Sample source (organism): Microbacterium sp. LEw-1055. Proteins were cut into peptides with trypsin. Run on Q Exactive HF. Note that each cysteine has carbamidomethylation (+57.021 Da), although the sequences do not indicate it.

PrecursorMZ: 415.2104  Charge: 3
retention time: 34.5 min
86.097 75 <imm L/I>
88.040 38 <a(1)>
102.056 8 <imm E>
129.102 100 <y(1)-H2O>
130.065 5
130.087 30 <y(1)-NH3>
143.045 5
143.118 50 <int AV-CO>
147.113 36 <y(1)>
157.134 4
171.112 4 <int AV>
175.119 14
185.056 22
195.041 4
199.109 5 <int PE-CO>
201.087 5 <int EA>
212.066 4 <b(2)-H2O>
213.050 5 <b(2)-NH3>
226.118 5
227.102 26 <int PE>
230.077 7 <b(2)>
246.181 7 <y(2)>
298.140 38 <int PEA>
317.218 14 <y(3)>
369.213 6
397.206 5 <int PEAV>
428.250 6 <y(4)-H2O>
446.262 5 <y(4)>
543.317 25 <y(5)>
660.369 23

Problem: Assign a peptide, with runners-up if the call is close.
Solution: DNDDKLPEAVK
Match confidence: 99%

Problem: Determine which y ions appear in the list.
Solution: y1, y2, y3, y4 and y5.

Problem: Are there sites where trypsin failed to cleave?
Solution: n = 1; after K5.

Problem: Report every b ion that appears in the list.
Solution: b2.

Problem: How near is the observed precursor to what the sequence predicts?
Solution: Calculation gives m/z 415.2103, hence an error of +0.1 ppm.